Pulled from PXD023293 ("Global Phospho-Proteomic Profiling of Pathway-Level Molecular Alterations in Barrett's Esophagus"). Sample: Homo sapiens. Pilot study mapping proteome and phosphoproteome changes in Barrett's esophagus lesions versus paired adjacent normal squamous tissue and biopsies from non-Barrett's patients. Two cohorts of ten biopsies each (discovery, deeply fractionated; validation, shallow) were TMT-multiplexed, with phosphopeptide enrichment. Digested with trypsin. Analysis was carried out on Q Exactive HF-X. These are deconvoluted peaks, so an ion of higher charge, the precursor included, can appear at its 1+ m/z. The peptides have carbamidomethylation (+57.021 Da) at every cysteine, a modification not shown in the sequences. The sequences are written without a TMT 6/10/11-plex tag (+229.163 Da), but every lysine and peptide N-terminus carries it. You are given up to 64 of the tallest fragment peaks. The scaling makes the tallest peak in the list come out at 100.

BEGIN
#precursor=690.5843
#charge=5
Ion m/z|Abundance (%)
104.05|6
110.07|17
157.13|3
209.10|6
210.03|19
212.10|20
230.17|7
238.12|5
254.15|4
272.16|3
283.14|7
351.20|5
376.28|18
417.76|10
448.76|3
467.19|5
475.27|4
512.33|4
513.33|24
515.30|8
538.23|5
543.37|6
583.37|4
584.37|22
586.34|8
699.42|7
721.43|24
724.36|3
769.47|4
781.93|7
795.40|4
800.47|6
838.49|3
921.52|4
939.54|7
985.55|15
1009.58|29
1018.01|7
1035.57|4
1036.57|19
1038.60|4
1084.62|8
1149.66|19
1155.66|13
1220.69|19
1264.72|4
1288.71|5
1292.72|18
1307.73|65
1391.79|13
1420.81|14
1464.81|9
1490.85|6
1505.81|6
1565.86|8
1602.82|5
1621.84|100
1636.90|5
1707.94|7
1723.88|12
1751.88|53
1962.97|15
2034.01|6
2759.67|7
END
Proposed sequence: LISPESTVMLLEAQAATGGIIDPHRNEK
Confidence in the match: 0.90
Also possible: none in contention
Elemental formula: C145[13C]8H256N38[15N]2O47S | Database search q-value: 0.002 | Protein: Desmoplakin (DSP, P15924) | Taxon: Homo sapiens | Order taken from the database: L1-S3, P4-E5, S6-Q14, G18-D22, P23-E27
Ions assigned: y1 376.28, y6 1009.58, y11 1464.81, y12 1565.86, y13 1636.90, y14 1707.94, b3 543.37, b5 769.47, b6-H2O 838.49, b7-H2O 939.54, b8-H2O 1038.60, imm M 104.05, imm H 110.07, tag ion 230.17